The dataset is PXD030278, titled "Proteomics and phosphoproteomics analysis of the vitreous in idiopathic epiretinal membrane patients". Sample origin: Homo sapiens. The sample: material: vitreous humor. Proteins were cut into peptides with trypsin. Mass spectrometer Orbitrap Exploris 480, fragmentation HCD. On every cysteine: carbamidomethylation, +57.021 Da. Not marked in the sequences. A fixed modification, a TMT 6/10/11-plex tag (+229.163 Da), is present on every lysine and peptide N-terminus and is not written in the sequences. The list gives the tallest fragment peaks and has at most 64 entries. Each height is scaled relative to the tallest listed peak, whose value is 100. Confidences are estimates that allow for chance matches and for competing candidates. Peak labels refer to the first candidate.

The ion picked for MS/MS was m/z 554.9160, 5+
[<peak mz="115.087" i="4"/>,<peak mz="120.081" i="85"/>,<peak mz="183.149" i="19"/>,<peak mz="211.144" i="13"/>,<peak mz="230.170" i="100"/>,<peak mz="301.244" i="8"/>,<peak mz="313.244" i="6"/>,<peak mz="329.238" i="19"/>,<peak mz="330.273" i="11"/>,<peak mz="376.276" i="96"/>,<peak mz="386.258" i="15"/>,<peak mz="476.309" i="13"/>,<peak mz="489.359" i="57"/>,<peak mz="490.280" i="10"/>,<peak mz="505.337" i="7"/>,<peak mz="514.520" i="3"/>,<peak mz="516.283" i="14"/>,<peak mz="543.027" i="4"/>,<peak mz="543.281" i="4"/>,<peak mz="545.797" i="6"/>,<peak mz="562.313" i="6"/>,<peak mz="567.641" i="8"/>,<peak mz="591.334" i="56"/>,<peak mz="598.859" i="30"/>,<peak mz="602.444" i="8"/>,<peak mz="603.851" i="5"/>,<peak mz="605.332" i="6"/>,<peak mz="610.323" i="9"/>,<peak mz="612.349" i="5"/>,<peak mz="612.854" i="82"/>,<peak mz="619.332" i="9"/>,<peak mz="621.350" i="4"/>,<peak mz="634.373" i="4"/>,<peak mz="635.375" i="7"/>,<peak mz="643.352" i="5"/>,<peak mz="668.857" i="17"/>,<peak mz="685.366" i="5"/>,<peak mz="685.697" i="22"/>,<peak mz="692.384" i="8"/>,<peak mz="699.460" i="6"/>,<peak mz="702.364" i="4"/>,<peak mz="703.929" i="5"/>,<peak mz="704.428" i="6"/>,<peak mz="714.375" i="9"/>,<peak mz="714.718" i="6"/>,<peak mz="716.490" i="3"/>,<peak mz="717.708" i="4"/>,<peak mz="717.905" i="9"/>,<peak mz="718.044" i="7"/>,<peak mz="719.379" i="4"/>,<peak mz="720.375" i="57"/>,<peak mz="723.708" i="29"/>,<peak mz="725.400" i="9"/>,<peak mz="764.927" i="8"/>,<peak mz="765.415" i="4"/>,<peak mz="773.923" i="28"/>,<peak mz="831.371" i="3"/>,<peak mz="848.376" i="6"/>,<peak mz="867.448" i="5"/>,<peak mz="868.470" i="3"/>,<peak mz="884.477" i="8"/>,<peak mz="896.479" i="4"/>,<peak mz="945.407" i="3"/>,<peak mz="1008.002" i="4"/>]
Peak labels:
- 376.276: y1 +K
- 489.359: y2 +I
- 602.444: y3 +L
- 716.490: y4 +N
- 619.332: y8++
- 668.857: y9++ +V
- 725.400: y10++ +L
- 773.923: y11++ +P
- 635.375: y12+++ +K
- 329.238: b1 +V
- 476.309: b2 +F
- 591.334: b3 +D
- 720.375: b4 +E
- 867.448: b5 +F
- 612.854: b6++ +K
- 699.460: y4-NH3
- 545.797: y7-H2O++
- 610.323: y8-H2O++
- 764.927: y11-H2O++
- 765.415: y11-NH3++
- 702.364: b4-H2O
- 603.851: b6-H2O++
- 301.244: a1
- 692.384: a4
- 183.149: internal PL-CO
- 211.144: internal PL
- 505.337: internal FK
- 634.373: internal EFK
- 120.081: F immonium
- 230.170: whole tag
Leading candidate: VFDEFKPLVEEPQNLIK, carrying a potassium ion in place of a proton (+37.956 Da) at an undetermined site, 0.90
From protein: Albumin (ALB, P02768) | Protein positions: 397-413 | Neutral mass: 2769.544 Da